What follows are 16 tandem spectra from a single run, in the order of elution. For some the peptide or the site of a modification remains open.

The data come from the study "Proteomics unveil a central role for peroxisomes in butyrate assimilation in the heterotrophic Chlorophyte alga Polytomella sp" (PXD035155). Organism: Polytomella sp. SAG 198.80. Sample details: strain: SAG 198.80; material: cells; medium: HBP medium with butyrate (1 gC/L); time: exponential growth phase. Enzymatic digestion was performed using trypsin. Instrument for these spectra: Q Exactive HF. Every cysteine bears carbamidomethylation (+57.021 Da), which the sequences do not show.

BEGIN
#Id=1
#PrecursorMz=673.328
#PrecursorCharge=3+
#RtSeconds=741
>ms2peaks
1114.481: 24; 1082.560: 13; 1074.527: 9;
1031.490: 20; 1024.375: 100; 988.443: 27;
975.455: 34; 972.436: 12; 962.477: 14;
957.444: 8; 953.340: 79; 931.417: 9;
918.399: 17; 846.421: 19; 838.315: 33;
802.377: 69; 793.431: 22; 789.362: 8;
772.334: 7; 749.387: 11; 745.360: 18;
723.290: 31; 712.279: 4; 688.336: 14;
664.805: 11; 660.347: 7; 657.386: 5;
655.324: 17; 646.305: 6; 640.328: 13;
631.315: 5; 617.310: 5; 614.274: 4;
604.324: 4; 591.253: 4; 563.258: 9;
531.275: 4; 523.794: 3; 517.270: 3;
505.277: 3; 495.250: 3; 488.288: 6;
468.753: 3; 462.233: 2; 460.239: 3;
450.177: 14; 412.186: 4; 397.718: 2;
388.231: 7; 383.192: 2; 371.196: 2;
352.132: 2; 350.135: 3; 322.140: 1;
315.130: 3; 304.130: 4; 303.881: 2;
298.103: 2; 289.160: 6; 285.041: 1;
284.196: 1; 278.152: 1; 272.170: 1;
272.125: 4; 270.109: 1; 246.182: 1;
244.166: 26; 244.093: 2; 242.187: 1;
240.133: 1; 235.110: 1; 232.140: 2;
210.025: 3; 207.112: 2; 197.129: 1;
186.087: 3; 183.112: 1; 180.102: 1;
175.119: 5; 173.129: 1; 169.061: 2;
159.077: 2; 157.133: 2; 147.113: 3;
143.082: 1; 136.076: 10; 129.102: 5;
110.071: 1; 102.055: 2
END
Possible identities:
#1 ALLKDATEEGGEGGGNEVGGR as its M+2 isotope (confidence 99%)
Modified residues: none; Formula: C81H134N26O34; Cleavages seen: 11 of 20; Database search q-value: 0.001; Residues the ladder does not order: A1-G10
Fragment matches:
ion	m/z
imm(E)	102.055
a2	157.133
y1	175.119
y2	232.140
y3	289.160
y4	388.231
y5	517.270
y6	631.315
y7	688.336
y8	745.360
y9	802.377
y10	931.417
y11	988.443

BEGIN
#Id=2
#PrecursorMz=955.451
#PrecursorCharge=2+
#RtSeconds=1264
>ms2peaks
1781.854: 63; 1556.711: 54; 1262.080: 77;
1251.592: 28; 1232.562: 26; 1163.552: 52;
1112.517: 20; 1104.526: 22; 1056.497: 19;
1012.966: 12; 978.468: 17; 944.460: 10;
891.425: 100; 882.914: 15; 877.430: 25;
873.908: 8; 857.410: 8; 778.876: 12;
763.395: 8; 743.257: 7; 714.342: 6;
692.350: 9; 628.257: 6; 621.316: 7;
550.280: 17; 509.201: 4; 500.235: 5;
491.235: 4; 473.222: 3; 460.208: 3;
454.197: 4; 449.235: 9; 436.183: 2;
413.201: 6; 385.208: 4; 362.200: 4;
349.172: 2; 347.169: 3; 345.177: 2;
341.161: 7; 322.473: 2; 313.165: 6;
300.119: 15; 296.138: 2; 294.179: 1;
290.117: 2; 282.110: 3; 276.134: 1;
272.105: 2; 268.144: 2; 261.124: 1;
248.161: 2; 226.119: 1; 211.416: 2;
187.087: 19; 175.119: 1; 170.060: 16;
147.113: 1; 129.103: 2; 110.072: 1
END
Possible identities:
#1 GAPQHQQGGATGGAAATSNTK (confidence 99%)
Modified residues: none; Formula: C76H124N28O30; Cleavages seen: 15 of 20; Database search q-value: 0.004; Residues the ladder does not order: G1-A2, G8-A10
Fragment matches:
ion	m/z
imm(H)	110.072
y1-H2O	129.103
y1	147.113
b3	226.119
y2	248.161
y3-NH3	345.177
y3	362.200
y4	449.235
b5-H2O	473.222
b5	491.235
y5	550.280
y6	621.316
y7	692.350
y8	763.395
y17++	778.876
b20-NH3++	873.908
y10	877.430
y19-NH3++	882.914
y19++	891.425
y11	978.468
y14	1163.552
y17	1556.711
y19	1781.854

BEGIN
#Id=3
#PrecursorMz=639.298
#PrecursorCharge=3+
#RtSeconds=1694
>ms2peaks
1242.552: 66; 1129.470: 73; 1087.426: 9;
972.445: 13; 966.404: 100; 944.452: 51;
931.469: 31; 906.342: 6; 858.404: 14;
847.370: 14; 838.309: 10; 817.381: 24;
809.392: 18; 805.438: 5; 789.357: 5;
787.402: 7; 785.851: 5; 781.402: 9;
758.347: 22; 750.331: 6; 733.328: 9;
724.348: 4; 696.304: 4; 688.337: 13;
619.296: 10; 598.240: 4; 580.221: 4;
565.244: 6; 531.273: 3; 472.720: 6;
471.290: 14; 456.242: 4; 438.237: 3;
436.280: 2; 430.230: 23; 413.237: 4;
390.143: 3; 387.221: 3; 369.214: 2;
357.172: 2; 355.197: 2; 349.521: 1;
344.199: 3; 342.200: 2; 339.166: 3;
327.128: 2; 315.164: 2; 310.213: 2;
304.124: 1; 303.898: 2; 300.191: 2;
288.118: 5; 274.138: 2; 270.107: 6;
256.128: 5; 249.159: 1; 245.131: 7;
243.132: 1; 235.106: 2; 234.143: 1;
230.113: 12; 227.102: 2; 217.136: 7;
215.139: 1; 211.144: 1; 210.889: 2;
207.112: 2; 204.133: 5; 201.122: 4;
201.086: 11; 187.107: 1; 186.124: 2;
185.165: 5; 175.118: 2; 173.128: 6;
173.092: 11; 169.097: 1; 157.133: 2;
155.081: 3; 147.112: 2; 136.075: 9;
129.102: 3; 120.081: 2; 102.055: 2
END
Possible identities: unknown

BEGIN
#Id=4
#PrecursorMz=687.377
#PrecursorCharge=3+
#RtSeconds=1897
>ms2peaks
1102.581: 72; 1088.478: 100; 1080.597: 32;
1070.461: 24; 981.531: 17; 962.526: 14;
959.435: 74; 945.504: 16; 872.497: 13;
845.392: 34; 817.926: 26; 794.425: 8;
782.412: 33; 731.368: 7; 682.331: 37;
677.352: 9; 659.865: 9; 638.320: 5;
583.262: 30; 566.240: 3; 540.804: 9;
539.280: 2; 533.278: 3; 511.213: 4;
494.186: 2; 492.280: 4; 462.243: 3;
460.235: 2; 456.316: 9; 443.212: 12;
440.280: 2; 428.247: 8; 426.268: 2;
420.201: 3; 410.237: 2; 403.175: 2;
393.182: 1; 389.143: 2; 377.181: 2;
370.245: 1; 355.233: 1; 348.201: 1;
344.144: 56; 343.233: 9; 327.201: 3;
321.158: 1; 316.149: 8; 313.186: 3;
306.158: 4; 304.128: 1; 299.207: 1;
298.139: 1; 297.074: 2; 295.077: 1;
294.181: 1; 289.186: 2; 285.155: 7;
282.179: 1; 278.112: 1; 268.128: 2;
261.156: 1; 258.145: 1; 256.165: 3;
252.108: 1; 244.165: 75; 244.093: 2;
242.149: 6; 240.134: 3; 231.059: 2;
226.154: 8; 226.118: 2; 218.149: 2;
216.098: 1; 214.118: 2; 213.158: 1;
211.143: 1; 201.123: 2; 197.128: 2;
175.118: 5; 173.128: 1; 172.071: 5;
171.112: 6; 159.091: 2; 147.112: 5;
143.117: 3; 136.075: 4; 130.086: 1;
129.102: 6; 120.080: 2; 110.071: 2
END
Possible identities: no reliable match

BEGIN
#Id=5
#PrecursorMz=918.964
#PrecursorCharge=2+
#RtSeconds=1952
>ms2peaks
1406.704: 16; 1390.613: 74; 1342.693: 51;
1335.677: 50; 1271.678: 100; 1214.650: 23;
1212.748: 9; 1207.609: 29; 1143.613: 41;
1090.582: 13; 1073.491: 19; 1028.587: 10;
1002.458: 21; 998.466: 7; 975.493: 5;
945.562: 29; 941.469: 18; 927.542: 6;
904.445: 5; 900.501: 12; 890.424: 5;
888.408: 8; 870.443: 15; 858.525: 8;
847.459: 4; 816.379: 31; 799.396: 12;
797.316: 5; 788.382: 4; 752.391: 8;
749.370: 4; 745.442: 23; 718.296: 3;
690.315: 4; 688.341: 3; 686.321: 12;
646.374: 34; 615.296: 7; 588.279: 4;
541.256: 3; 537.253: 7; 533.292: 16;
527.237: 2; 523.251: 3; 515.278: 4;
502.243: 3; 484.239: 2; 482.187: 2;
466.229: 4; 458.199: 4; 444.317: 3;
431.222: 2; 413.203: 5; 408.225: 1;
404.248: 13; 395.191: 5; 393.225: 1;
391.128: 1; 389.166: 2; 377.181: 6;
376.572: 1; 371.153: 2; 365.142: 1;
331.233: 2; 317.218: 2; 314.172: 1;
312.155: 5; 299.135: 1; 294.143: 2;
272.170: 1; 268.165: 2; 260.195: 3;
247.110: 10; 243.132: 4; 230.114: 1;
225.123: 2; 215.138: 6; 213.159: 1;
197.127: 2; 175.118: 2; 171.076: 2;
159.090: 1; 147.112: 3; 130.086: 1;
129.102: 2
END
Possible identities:
#1 REGDSTAVWATTDLALK as its M+3 isotope (confidence 90%)
Modified residues: none; Formula: C79H128N22O28; Cleavages seen: 8 of 16; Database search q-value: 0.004; Residues the ladder does not order: R1-D4, S5-V8, T11-D13
Fragment matches:
ion	m/z
y1-H2O	129.102
y1-NH3	130.086
y1	147.112
imm(W)	159.090
y2	260.195
y3	331.233
int(ATTD)	389.166
y8-NH3++	408.225
y4	444.317
b4	458.199
b10++	537.253
a8	788.382
b8	816.379
b9	1002.458
b10	1073.491
y12-H2O	1271.678
b13	1390.613

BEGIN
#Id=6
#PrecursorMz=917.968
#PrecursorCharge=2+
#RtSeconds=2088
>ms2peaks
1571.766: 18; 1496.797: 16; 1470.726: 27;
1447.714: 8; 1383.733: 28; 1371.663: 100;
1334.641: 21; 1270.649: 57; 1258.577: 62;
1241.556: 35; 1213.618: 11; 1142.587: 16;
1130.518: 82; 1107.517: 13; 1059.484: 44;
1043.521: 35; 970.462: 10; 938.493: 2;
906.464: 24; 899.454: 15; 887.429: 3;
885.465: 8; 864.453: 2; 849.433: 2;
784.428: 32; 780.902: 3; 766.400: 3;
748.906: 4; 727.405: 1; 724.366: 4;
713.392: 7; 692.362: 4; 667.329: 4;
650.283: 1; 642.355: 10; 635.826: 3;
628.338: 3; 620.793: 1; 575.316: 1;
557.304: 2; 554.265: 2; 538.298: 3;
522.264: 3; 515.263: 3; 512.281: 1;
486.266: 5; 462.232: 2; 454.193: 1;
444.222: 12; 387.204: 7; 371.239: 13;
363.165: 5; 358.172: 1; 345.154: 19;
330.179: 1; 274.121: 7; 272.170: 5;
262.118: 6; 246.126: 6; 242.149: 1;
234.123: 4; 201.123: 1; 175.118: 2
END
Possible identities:
#1 CILLGAVHGM[+15.9949]VESLYR as its M+1 isotope (confidence 90%)
Modified residues: oxidation on M10; Formula: C80H132N22O23S2; Cleavages seen: 11 of 15; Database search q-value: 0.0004; Residues the ladder does not order: C1-I2, G9-M10, S13-Y15
Fragment matches:
ion	m/z
y1	175.118
a2	246.126
b2	274.121
b3	387.204
y9-CH4SO++	522.264
y4	538.298
y9++	554.265
b5	557.304
b6	628.338
y5	667.329
y13-CH4SO++	692.362
y13++	724.366
b7	727.405
y14-CH4SO++	748.906
y6	766.400
y14++	780.902
b8	864.453
precursor-CH4SO++	885.465
y8-CH4SO	906.464
y8	970.462
y9-CH4SO	1043.521
y9	1107.517
y10-CH4SO	1142.587
y11-CH4SO	1213.618
y12-CH4SO	1270.649
y12	1334.641
y13-CH4SO	1383.733
y13	1447.714

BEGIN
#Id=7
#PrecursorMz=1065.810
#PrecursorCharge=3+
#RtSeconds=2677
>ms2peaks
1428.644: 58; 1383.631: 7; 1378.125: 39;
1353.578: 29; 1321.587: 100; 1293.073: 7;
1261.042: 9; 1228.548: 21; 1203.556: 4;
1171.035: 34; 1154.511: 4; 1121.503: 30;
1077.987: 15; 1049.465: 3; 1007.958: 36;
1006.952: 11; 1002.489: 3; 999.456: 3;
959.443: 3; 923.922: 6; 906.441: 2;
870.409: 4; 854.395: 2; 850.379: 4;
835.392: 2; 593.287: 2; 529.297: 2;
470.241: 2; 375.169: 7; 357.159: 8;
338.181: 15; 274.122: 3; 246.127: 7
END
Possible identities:
#1 CITIGEDVSGM[+15.9949]PAFCRPWTEGGVGFDYR as its M+2 isotope (confidence 90%)
Modified residues: oxidation on M11; Formula: C139H205N37O44S3; Cleavages seen: 11 of 27; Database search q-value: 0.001; Residues the ladder does not order: C1-I2, G5-M11, C15-R16, P17-T19, G21-D26, Y27-R28
Fragment matches:
ion	m/z
a2	246.127
b2	274.122
y2	338.181
b3-H2O	357.159
b3	375.169
b4-H2O	470.241
y14++	850.379
y8	870.409
y15++	923.922
y16++	959.443
y9	999.456
y17++	1007.958
y24-CH4SO++	1321.587
y24++	1353.578
y12	1383.631
b26++	1428.644

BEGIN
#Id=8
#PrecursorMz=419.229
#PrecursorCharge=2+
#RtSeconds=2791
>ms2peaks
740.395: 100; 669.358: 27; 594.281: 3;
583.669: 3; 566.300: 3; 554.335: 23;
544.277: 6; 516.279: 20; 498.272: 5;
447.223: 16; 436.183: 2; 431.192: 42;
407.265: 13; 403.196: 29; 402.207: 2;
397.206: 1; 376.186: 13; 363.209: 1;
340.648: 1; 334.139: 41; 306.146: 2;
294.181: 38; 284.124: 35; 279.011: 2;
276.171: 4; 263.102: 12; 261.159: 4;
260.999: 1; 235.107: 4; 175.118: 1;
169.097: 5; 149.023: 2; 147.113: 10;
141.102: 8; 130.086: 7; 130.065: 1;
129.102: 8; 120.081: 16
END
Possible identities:
#1 PADFLFK (confidence 99%)
Modified residues: none; Formula: C42H60N8O10; Cleavages seen: 6 of 6; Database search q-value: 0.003; Residues the ladder does not order: none
Fragment matches:
ion	m/z
imm(F)	120.081
y1-H2O	129.102
y1-NH3	130.086
a2	141.102
y1	147.113
b2	169.097
int(DF-CO)	235.107
int(FL)	261.159
int(DF)	263.102
y2-H2O	276.171
b3	284.124
y2	294.181
int(ADF)	334.139
int(DFL)	376.186
a4	403.196
y3	407.265
b4	431.192
int(ADFL)	447.223
a5	516.279
b5	544.277
y4	554.335
y5	669.358
y6	740.395

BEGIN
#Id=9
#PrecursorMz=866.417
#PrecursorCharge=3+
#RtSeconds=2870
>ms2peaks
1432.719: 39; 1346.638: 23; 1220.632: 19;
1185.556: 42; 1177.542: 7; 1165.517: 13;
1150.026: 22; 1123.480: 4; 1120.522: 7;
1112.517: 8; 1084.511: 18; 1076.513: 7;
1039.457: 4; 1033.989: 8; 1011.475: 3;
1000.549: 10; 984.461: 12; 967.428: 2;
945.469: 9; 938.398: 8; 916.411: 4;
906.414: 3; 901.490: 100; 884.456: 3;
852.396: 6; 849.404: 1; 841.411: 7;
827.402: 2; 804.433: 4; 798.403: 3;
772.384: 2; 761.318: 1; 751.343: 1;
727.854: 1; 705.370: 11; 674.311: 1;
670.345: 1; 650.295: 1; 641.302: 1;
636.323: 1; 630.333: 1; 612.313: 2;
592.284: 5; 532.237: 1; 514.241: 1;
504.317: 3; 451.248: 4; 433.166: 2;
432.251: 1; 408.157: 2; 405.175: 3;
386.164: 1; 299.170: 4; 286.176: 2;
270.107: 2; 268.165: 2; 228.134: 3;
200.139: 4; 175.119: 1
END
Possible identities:
#1 NIAMTVGNDVQPDGYVPVICGLSR with a sodium ion in place of a proton (+21.982 Da); the site is not settled (confidence 90%)
Fragment matches:
ion	m/z
y1	175.119
a2	200.139
b2	228.134
b3	299.170
int(VGND)	386.164
y4	432.251
y8++	451.248
b5-NH3	514.241
y5	592.284
b6-H2O	612.313
b6	630.333
y6	705.370
y13++	727.854
y7	804.433
y15++	841.411
y8-NH3	884.456
y8	901.490
b9	916.411
y18++	984.461
y9	1000.549
y19++	1033.989
y20++	1084.511
y21++	1150.026
y22++	1185.556
y11	1220.632

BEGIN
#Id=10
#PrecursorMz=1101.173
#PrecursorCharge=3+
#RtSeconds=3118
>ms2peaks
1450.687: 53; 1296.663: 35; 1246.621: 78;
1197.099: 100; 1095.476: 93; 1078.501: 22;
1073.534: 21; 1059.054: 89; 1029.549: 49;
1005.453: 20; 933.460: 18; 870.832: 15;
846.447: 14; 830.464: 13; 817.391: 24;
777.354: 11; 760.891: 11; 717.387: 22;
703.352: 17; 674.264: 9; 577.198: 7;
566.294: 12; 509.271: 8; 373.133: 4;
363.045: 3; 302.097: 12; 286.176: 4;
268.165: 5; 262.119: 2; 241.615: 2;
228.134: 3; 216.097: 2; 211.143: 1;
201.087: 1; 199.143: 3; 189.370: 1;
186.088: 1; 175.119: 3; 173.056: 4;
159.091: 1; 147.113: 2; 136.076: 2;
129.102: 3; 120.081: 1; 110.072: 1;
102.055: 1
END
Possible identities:
#1 GDEASDVLNFVLKDEATNTWYDNHGTNFK as its M+1 isotope (confidence 70%)
#2 GDEASDVLN[+0.9840]FVLKDEATNTWYDNHGTNFK (confidence 10%)
#3 GDEASDVLNFVLKDEATN[+0.9840]TWYDNHGTNFK (confidence 10%)
Fragment matches (best match):
ion	m/z
imm(E)	102.055
imm(H)	110.072
imm(F)	120.081
y1-H2O	129.102
imm(Y)	136.076
y1	147.113
imm(W)	159.091
b2	173.056
b3	302.097
b4	373.133
y4	509.271
y5	566.294
b7	674.264
y6	703.352
y7	817.391
y9	1095.476

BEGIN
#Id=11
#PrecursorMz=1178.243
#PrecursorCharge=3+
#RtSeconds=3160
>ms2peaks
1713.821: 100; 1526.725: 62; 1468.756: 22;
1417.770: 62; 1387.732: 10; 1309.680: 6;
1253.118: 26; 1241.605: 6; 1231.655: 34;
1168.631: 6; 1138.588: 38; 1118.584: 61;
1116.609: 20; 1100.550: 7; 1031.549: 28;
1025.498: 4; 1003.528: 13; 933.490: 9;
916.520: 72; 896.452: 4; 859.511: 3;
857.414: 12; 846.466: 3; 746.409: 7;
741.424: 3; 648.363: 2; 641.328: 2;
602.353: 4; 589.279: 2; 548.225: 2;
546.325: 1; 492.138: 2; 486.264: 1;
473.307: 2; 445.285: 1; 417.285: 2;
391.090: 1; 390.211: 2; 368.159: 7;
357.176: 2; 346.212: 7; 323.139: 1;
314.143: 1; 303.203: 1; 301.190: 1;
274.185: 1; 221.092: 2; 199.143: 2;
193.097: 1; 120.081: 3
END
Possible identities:
#1 GYFLGDDFINDSRPSATTTSGVLSN[+0.9840]GIGSVLSQR (confidence 90%)
Modified residues: deamidation on N25; Formula: C152H238N42O55; Cleavages seen: 15 of 33; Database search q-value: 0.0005; Residues the ladder does not order: G1-Y2, G5-F8, N10-D11, S12-S20, G21-V22, G28-S29, V30-L31, S32-R34
Fragment matches:
ion	m/z
imm(F)	120.081
a2	193.097
b2	221.092
int(PSAT)	357.176
b3	368.159
y3	390.211
y4-NH3	486.264
y5	602.353
y7	746.409
y8	859.511
y9	916.520
y10	1031.549
y11-H2O	1100.550
y11	1118.584
y23++	1138.588
y12	1231.655
y25++	1253.118
y26++	1309.680
y14	1387.732
y30++	1526.725

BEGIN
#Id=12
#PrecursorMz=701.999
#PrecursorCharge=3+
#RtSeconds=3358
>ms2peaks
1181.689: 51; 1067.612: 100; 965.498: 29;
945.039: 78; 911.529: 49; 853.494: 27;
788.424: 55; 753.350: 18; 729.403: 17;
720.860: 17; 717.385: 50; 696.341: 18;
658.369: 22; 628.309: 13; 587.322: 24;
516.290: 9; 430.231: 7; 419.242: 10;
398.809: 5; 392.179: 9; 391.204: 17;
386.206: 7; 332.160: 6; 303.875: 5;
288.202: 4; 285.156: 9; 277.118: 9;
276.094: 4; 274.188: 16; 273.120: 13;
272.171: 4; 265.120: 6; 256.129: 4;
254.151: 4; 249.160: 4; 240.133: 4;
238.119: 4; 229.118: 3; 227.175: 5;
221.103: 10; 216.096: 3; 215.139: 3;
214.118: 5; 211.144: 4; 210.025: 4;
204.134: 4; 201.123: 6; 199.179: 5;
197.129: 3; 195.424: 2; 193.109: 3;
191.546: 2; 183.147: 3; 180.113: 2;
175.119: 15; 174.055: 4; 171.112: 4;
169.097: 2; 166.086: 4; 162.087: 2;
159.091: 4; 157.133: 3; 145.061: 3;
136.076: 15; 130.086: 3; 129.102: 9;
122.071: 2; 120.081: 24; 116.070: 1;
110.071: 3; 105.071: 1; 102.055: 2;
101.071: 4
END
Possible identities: no confident match

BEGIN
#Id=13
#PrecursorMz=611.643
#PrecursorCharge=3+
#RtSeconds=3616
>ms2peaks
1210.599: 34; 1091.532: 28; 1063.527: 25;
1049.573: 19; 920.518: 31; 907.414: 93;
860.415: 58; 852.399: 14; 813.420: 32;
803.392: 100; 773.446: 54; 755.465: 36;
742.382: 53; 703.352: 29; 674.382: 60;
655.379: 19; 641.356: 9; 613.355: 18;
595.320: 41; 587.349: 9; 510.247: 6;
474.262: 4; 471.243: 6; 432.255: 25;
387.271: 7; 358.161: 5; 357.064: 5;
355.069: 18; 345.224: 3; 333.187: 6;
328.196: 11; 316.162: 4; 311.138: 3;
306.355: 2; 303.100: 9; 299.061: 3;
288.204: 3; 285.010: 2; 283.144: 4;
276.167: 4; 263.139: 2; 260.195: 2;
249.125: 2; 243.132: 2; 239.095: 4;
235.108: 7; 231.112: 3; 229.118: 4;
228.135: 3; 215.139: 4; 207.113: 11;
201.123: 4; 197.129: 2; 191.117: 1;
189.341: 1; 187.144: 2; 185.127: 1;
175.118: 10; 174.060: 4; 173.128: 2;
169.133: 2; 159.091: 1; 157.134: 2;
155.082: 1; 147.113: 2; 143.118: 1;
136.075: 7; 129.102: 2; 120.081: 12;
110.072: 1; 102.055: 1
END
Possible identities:
#1 LNAEQSLEIAFYVASR, carrying a sodium ion in place of a proton (+21.982 Da) at an undetermined site (confidence 90%)
Fragment matches:
ion	m/z
imm(E)	102.055
imm(F)	120.081
imm(Y)	136.075
int(IA-CO)	157.134
int(SL-CO)	173.128
y1	175.118
int(IA)	185.127
int(SL)	201.123
b2	228.135
int(YV)	263.139
int(FY-CO)	283.144
int(FY)	311.138
y3-NH3	316.162
y3	333.187
y4	432.255
y5	595.320
y12++	703.352
y6	742.382
y14++	803.392
y7	813.420
y15++	860.415
b8	907.414
b10	1091.532

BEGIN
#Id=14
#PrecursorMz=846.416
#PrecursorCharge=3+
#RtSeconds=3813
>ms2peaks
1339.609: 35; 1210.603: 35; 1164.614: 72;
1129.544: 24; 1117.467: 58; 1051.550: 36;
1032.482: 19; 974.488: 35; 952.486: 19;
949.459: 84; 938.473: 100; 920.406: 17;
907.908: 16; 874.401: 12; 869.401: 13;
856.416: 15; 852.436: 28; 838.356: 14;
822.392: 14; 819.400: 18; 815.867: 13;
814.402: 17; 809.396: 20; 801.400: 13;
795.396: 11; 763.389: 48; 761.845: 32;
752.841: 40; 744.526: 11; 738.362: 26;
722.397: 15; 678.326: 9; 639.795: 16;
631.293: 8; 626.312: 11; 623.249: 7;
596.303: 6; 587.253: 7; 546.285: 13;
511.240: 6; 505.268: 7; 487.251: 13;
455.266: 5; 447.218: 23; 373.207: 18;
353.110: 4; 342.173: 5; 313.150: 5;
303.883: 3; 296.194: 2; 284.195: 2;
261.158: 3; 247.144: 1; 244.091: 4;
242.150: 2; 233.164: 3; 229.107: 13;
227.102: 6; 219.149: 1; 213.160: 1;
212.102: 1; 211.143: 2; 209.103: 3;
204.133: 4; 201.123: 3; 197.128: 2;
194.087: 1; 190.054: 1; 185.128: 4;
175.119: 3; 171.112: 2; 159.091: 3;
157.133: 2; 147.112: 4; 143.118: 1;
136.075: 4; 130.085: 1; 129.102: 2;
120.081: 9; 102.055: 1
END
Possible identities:
#1 NNLLNDSVVEVENFWYINPEK as its M+1 isotope (confidence 70%)
#2 NNLLN[+0.9840]DSVVEVENFWYINPEK (confidence 5%)
Fragment matches (best match):
ion	m/z
imm(E)	102.055
imm(F)	120.081
y1-H2O	129.102
y1-NH3	130.085
imm(Y)	136.075
y1	147.112
imm(W)	159.091
b3	342.173
y3	373.207
b4	455.266
y4	487.251
y6	763.389
b8-H2O	852.436
y7	949.459
b9-NH3	952.486
y17-H2O++	1032.482
y9	1210.603
y10	1339.609

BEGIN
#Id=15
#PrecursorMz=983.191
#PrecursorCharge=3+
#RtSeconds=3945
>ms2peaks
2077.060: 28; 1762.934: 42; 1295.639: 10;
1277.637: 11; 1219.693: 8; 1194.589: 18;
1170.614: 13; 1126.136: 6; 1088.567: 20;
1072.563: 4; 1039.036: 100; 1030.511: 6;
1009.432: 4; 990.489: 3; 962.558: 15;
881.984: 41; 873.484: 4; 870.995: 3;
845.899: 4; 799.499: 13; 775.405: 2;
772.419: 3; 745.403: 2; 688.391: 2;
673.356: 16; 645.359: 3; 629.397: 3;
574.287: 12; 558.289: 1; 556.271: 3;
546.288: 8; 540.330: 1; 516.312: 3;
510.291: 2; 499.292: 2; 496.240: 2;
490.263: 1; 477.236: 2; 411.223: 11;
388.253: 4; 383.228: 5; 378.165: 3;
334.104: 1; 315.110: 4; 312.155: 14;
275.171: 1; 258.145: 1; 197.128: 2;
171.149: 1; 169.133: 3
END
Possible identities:
#1 VVPVDVYVPGCPPTAEGLLYGLLQLQK, carrying a sodium ion in place of a proton (+21.982 Da) at an undetermined site (confidence 40%)
Fragment matches:
ion	m/z
int(VP-CO)	169.133
a2	171.149
int(VP)	197.128
y2-NH3	258.145
y2	275.171
int(PVD)	312.155
int(PGC)	315.110
int(DVY)	378.165
y3	388.253
int(VPVD)	411.223
b5	510.291
y4	516.312
int(PVDVY)	574.287
y5	629.397
int(PVDVYV)	673.356
b7	772.419
y7	799.499
y16++	881.984
y8	962.558
y19-NH3++	1030.511
y19++	1039.036
y20++	1088.567
y19	2077.060

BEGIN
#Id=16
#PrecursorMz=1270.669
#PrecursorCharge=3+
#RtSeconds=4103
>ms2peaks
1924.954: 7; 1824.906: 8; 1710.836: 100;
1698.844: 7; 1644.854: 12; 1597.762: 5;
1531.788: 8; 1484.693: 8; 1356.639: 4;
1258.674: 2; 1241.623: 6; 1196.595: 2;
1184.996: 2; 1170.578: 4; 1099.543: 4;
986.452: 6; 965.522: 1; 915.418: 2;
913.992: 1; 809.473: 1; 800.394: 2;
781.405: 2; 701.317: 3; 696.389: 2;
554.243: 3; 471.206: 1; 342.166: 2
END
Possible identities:
#1 GVAEEVFTLVGRDPLIEIAVTLQDAALADEYFVSR as its M+3 isotope (confidence 90%)
Modified residues: none; Formula: C172H272N42O55; Cleavages seen: 11 of 34; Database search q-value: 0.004; Residues the ladder does not order: G1-R12, D13-V20, E30-R35
Fragment matches:
ion	m/z
y6	800.394
y7	915.418
y8	986.452
y9	1099.543
y10	1170.578
y11	1241.623
b12	1258.674
y12	1356.639
y13	1484.693
y14	1597.762
y15	1698.844